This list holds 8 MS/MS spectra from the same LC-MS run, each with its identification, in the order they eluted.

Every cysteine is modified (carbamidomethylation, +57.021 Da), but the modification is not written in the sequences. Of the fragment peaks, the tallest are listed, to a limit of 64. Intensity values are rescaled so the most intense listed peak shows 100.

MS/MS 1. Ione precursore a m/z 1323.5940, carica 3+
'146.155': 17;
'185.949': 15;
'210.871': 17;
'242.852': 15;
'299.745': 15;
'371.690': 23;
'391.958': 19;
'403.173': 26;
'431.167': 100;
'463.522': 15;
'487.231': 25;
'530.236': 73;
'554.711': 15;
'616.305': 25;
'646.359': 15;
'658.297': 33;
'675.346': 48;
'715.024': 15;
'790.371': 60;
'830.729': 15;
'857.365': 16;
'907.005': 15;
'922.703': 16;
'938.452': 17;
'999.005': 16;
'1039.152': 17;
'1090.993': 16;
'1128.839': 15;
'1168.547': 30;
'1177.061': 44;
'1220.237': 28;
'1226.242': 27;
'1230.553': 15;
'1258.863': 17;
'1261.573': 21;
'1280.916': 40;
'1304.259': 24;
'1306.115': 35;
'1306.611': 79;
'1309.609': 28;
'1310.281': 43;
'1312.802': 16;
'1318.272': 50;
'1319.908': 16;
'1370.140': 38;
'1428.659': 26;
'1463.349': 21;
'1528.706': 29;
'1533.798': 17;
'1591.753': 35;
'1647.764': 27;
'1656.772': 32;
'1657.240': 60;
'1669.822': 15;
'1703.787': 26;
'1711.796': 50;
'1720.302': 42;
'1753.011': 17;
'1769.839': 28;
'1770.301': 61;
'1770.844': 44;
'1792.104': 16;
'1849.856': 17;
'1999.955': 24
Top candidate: (+43.01)-SYHVQESLQDEGAEPTGYSAELSSEGIRDDRNEEK - highly likely
Assigned peaks:
  403.173 a3
  431.167 b3
  530.236 b4
  616.305 y10^2
  658.297 b5
  675.346 y5
  790.371 y6
  857.365 b15^2
  1168.547 y21-17^2
  1177.061 y21^2
  1230.553 b10
  1261.573 b23^2
  1370.140 y25^2
  1591.753 y29^2
  1647.764 y14
  1711.796 y31-17^2
  1720.302 y31^2
  1769.839 y32^2

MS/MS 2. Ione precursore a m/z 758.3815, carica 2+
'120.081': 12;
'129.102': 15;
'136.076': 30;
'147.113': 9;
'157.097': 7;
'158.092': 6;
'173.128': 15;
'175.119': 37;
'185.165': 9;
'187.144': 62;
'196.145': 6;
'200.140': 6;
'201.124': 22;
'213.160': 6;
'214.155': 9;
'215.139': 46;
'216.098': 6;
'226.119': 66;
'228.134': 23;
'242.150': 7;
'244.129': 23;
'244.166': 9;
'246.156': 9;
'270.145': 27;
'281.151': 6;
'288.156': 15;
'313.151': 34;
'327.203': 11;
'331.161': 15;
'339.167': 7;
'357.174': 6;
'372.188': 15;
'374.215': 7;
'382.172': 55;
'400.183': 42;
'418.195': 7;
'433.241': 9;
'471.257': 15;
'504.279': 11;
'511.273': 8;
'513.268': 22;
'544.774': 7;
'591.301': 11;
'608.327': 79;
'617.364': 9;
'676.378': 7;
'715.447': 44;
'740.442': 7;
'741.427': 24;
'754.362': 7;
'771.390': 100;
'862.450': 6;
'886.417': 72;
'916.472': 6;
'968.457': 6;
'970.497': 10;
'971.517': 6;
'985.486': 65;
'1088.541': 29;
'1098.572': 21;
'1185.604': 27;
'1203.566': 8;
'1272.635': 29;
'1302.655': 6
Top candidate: (+43.01)-SLSSLVDYPHQAR - almost certain
Assigned peaks:
  136.076 Imm-Y
  158.092 y1-17
  173.128 internal LS-28
  175.119 y1
  185.165 internal LV-28
  201.124 internal LS
  213.160 internal LV
  226.119 b2-18
  244.129 b2
  246.156 y2
  270.145 internal LSS-18
  288.156 internal LSS
  313.151 b3-18
  331.161 b3
  374.215 y3
  400.183 b4-18
  418.195 b4
  511.273 y4
  513.268 b5-18
  591.301 y5-17
  608.327 y5
  754.362 y6-17
  771.390 y6
  886.417 y7
  968.457 y8-17
  985.486 y8
  1098.572 y9
  1185.604 y10
  1272.635 y11

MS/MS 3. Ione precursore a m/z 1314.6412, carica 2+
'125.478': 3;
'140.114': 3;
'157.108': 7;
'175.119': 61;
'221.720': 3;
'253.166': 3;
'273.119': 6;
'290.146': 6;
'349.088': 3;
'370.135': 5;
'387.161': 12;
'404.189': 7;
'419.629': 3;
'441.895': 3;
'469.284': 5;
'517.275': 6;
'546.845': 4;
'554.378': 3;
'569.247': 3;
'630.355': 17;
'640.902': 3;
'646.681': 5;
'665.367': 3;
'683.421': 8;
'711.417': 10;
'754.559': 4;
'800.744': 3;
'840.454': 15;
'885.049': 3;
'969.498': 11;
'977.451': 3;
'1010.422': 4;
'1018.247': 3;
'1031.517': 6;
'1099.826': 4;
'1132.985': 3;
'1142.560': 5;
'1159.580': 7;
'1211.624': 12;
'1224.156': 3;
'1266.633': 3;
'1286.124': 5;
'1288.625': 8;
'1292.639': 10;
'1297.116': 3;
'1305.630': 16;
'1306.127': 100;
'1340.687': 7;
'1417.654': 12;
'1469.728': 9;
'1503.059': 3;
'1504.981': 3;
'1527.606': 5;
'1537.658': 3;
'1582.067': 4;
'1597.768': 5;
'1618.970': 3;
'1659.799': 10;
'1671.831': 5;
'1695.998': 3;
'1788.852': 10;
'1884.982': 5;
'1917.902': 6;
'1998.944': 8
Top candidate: RIAQLEEELEEEQGNTELINDR - almost certain
Assigned peaks:
  157.108 y1-18
  175.119 y1
  253.166 b2-17
  273.119 y2-17
  290.146 y2
  387.161 y3-17
  404.189 y3
  469.284 b4
  517.275 y4
  630.355 y5
  683.421 a6
  711.417 b6
  840.454 b7
  969.498 b8
  1031.517 y9
  1142.560 y10-17
  1159.580 y10
  1211.624 b10
  1288.625 y11
  1305.630 parent-18^2
  1306.127 parent-17^2
  1340.687 b11
  1417.654 y12
  1469.728 b12
  1597.768 b13
  1659.799 y14
  1788.852 y15
  1917.902 y16
  1998.944 b17

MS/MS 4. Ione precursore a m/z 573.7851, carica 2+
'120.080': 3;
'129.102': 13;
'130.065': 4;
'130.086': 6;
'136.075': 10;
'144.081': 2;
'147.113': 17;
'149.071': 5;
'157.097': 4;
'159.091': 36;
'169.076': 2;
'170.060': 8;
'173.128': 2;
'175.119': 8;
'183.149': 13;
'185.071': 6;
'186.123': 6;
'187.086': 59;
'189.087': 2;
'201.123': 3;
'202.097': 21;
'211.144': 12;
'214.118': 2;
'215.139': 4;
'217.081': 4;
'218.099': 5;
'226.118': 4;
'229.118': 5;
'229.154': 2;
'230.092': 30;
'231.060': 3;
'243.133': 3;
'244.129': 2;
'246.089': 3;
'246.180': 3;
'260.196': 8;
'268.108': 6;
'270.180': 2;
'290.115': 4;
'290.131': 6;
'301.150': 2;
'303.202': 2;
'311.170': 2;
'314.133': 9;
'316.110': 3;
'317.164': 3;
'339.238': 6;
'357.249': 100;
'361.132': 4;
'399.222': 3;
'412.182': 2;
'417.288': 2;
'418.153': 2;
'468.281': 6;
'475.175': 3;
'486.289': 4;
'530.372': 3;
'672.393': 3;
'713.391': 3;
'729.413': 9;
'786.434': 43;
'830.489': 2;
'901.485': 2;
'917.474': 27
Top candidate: (+43.01)-WMGGVSEPLK - almost certain
Assigned peaks:
  129.102 y1-18
  130.086 y1-17
  147.113 y1
  157.097 internal GV
  159.091 Imm-W
  183.149 internal PL-28
  189.087 internal SE-28
  202.097 a1
  211.144 internal PL
  214.118 internal GGV
  217.081 internal SE
  226.118 internal GVS-18
  230.092 b1
  244.129 internal GVS
  246.089 internal MGG
  260.196 y2
  301.150 internal GGVS
  314.133 internal SEP
  339.238 y3-18
  357.249 y3
  361.132 b2
  418.153 b3
  468.281 y4-18
  475.175 b4
  486.289 y4
  672.393 y6
  729.413 y7
  786.434 y8
  917.474 y9

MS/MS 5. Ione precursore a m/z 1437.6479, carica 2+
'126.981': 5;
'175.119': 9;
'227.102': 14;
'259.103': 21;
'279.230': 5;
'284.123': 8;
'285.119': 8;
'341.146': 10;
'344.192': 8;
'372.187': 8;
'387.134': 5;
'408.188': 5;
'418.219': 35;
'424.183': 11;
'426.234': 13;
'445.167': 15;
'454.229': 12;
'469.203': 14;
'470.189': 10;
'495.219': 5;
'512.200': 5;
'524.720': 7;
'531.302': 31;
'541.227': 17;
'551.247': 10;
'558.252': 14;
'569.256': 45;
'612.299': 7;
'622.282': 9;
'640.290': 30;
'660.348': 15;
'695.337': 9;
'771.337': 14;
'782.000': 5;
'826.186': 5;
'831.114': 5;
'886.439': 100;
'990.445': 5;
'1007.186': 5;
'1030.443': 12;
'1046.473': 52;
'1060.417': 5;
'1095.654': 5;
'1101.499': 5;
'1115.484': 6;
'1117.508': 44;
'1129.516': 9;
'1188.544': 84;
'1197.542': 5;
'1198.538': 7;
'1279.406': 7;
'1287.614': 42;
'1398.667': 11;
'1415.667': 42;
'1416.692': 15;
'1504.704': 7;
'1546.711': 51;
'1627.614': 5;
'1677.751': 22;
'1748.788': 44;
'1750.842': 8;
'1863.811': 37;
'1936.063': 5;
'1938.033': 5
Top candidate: SGNLDAPEGGLDAMMQVAACPEEIGWR - almost certain
Assigned peaks:
  175.119 y1
  227.102 internal PE
  259.103 b3
  284.123 internal DAP
  341.146 internal PEGG
  344.192 a4
  372.187 b4
  387.134 internal CPE
  418.219 y3
  454.229 internal PEGGL
  469.203 b5-18
  470.189 b5-17
  531.302 y4
  541.227 b6-17
  558.252 b6
  569.256 internal PEGGLD
  660.348 y5
  886.439 y7
  1046.473 y8
  1101.499 y20-18^2
  1117.508 y9
  1188.544 y10
  1197.542 b13
  1198.538 b13 iso1
  1287.614 y11
  1415.667 y12
  1546.711 y13
  1677.751 y14
  1748.788 y15
  1863.811 y16

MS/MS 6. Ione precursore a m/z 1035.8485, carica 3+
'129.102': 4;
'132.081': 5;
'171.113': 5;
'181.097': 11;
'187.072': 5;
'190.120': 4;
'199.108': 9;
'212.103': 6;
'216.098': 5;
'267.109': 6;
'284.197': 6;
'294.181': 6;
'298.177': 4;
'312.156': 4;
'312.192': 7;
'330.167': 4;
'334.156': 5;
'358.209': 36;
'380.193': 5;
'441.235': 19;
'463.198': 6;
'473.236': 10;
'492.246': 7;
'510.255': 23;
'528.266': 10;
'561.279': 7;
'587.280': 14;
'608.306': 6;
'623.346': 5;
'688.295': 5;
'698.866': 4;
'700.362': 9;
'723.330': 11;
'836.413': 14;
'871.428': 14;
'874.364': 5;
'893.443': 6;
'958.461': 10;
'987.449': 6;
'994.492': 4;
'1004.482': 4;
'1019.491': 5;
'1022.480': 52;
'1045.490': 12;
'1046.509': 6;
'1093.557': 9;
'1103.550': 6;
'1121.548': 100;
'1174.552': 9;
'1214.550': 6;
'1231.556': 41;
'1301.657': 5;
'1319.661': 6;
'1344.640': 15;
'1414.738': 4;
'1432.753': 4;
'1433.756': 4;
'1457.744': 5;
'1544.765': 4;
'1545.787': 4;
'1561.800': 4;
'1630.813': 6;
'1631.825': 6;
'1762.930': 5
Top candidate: HELLDDLGEVPTIESLIGESSGNLNDPNK - almost certain
Assigned peaks:
  129.102 y1-18
  171.113 internal LG
  181.097 internal PT-18
  187.072 internal GE
  199.108 internal PT
  212.103 internal PN
  267.109 b2
  284.197 internal LIG
  294.181 internal PTI-18
  298.177 internal VPT
  312.156 internal IES-18
  312.192 internal PTI
  330.167 internal IES
  358.209 y3
  380.193 b3
  441.235 internal PTIE
  473.236 y4
  528.266 internal PTIES
  561.279 b10^2
  587.280 y5
  608.306 b5
  700.362 y6
  723.330 b6
  836.413 b7
  871.428 y8
  893.443 b8
  958.461 y9
  994.492 a9
  1022.480 b9
  1045.490 y10
  1093.557 a10
  1103.550 b10-18
  1121.548 b10
  1231.556 y12
  1319.661 b12
  1344.640 y13
  1414.738 b13-18
  1544.765 y15
  1630.813 b15-18
  1631.825 b15-18 iso1

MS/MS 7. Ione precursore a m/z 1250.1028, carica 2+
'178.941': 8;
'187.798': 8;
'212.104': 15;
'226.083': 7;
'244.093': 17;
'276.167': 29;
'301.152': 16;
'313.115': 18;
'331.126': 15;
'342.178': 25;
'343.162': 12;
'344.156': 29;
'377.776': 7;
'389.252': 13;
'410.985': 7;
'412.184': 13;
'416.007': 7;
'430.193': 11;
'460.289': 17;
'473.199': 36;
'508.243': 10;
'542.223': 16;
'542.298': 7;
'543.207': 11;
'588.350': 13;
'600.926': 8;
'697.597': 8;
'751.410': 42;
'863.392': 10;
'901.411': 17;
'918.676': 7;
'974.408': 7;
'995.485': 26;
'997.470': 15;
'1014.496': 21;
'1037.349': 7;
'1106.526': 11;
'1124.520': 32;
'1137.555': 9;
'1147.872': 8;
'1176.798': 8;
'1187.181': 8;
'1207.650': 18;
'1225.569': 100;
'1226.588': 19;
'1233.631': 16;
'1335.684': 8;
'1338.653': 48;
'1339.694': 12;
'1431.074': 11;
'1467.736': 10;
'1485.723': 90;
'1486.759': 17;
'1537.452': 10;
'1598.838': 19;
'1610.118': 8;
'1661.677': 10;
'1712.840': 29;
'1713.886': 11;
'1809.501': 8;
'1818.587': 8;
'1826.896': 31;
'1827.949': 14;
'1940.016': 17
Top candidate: (+43.01)-SVNESLNNLFITEEDYQALRT - almost certain
Assigned peaks:
  212.104 b2-18
  226.083 internal NE-18
  244.093 internal NE
  276.167 y2
  313.115 internal NES-18
  331.126 internal NES
  342.178 internal LNN
  343.162 internal VNE
  344.156 b3
  389.252 y3
  430.193 internal VNES
  460.289 y4
  473.199 b4
  542.223 b5-18
  543.207 b5-17
  588.350 y5
  751.410 y6
  901.411 b8
  995.485 y8
  997.470 b9-17
  1014.496 b9
  1106.526 y9-18
  1124.520 y9
  1225.569 y10
  1338.653 y11
  1485.723 y12
  1712.840 y14
  1826.896 y15

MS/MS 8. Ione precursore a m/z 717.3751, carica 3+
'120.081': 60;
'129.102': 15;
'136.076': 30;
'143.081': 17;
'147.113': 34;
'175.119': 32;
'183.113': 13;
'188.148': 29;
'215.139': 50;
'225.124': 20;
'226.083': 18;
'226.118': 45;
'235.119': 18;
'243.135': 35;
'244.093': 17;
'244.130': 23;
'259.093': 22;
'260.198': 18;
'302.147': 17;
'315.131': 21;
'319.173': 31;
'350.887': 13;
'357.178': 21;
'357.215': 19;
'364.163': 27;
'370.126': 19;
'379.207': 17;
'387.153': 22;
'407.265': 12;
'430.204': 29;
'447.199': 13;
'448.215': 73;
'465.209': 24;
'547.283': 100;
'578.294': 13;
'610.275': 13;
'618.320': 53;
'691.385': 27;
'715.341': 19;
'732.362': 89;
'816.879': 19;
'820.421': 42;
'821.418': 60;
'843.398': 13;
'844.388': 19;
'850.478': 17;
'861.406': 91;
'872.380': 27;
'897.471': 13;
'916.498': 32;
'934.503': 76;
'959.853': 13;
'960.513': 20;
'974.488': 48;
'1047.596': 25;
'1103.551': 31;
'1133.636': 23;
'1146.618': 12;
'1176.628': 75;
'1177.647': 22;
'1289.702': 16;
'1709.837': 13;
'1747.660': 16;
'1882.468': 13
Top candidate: (+43.01)-SLLPHETLLEIENAVESGR - almost certain
Assigned peaks:
  175.119 y1
  215.139 internal TL
  225.124 internal LE-18
  226.083 internal EN-18
  226.118 b2-18
  235.119 internal PH
  243.135 internal LE
  244.093 internal EN
  244.130 b2
  302.147 y3-17
  315.131 internal ENA
  319.173 y3
  357.178 internal IEN
  357.215 b3
  364.163 internal PHE
  430.204 y4-18
  448.215 y4
  465.209 internal PHET
  547.283 y5
  578.294 internal PHETL
  618.320 y6
  715.341 y7-17
  732.362 y7
  821.418 b7
  843.398 y8-18
  844.388 y8-17
  861.406 y8
  897.471 y16^2
  916.498 b8-18
  934.503 b8
  974.488 y9
  1047.596 b9
  1103.551 y10
  1176.628 b10
  1289.702 b11

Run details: The sample analysed here came from Homo sapiens. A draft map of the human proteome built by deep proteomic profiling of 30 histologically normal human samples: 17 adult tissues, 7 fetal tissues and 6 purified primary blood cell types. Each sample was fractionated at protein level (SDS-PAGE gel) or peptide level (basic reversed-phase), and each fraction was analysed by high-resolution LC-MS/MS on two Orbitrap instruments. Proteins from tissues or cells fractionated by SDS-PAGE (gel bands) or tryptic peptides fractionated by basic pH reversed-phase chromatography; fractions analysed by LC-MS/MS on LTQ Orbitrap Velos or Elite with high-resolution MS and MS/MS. Sample details: clinical group: histologically normal; time: adult; material: monocytes; extract: basic reversed-phase peptide fractionation; method: basic reversed-phase fractionation, LTQ Orbitrap Elite; fraction: 13. The fragmentation method was HCD.